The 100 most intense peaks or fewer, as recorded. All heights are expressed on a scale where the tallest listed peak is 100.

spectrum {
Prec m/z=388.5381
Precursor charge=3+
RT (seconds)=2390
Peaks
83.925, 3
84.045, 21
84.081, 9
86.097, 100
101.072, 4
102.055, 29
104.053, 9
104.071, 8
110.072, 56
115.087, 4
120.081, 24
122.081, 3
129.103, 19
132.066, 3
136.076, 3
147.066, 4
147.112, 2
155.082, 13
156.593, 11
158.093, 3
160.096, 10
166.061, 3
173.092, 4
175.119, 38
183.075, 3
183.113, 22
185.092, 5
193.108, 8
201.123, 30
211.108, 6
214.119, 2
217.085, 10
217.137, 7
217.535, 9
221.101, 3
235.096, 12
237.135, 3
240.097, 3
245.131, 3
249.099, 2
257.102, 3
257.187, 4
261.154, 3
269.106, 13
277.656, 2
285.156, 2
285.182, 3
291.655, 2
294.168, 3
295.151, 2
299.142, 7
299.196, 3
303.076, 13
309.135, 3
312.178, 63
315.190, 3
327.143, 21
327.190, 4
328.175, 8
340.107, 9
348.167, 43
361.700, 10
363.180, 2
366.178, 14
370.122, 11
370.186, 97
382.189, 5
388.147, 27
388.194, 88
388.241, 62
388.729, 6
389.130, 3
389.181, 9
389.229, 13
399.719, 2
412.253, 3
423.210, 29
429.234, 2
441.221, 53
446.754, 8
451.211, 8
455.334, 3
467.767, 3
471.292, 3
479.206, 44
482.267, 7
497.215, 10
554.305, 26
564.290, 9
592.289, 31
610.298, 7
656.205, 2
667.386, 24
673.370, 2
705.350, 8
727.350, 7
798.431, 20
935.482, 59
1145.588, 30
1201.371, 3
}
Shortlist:
#1 EVHMLLEHR (prob. 99%)
Modified residues: none
Calculated monoisotopic mass: 1162.5917 Da
Share of listed intensity explained: 52%
Backbone bonds with an ion: 7 of 8
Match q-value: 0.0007
From protein: DNA-directed RNA polymerase II subunit RPB4 (POLR2D, O15514)
Organism: Homo sapiens
Observed mass: 1162.592 Da
Peak annotations: 84.045 -> E-H2O immonium, 86.097 -> L/I immonium, 102.055 -> a(1), 104.053 -> M immonium, 110.072 -> H immonium, 156.593 -> y(2)^2+, 158.093 -> y(1)-NH3, 175.119 -> y(1), 201.123 -> a(2), 211.108 -> b(2)-H2O, 217.137 -> internal-ML-CO, 237.135 -> internal-VH, 245.131 -> internal-ML, 269.106 -> internal-HM, 277.656 -> y(4)^2+, 294.168 -> y(2)-H2O, 295.151 -> y(2)-NH3, 312.178 -> y(2), 348.167 -> b(3)-H2O, 366.178 -> b(3), 382.189 -> internal-HML, 399.719 -> y(6)^2+, 423.210 -> y(3)-H2O, 441.221 -> y(3), 479.206 -> b(4)-H2O, 497.215 -> b(4), 554.305 -> y(4), 592.289 -> b(5)-H2O, 610.298 -> b(5), 667.386 -> y(5), 798.431 -> y(6), 935.482 -> y(7)

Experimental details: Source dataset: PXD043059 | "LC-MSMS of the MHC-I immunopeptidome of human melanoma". Sample species: Homo sapiens. Sample conditions: extract: MHC class I immunoprecipitated peptides. Peptides analyzed as is, no protease digest. The measurements were made on orbitrap.